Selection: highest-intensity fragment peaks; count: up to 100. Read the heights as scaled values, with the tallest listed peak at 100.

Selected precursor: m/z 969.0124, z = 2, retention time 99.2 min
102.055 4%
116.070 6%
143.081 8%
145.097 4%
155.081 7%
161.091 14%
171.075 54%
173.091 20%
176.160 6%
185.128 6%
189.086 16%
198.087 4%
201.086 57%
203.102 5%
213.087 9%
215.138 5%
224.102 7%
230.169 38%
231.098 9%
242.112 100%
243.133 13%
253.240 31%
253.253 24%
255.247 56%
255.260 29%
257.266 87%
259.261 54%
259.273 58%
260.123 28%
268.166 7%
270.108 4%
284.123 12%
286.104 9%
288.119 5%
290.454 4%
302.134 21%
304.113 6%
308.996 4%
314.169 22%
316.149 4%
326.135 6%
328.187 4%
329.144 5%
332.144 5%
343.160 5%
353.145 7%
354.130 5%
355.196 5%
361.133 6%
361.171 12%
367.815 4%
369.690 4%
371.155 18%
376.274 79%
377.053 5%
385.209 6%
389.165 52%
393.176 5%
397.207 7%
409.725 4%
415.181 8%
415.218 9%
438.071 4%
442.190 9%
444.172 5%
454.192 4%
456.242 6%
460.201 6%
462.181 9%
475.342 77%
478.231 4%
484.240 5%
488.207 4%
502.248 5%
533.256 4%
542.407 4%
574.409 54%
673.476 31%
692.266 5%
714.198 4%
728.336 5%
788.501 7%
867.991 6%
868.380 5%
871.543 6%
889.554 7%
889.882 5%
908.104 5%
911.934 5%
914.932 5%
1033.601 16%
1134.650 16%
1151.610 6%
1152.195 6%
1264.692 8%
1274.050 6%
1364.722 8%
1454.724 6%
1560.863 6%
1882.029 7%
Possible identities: {"STAELATETGSTDVVVK[+229.1629]": 0.99}
Monoisotopic mass: 1936.0204 Da; Taxon: Mytilus galloprovincialis; Neutral mass: 1936.010 Da; Residues whose order the peaks leave open: S1-T2, A6-E8, G10-S11
Peak assignments:
102.055 imm. E
161.091 a2
171.075 b2-H2O
189.086 b2
230.169 tag ion
242.112 b3-H2O
260.123 b3
270.108 internal-ETG-H2O
284.123 internal-TAE-H2O
286.104 internal-STD-H2O
288.119 internal-ETG
302.134 internal-TAE
304.113 internal-STD
314.169 internal-AEL
316.149 internal-TDV
332.144 internal-TET
361.133 internal-GSTD
361.171 a4
371.155 b4-H2O
376.274 y1
385.209 internal-AELA
389.165 b4
415.218 internal-TAEL
475.342 y2
484.240 b5-H2O
502.248 b5
574.409 y3
673.476 y4
788.501 y5
871.543 y6-H2O
889.554 y6
1033.601 y8
1134.650 y9

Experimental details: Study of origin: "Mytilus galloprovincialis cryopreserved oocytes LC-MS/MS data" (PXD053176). The specimen is from Mytilus galloprovincialis. Sample conditions: material: oocytes; multiplexed conditions: seawater control, DMSO 1.5 M, ethylene glycol 1.5 M, each cryoprotectant with flash freezing or monitored slow freezing; fraction: 1. Digest: trypsin. Mass spectrometer: LTQ Orbitrap Elite.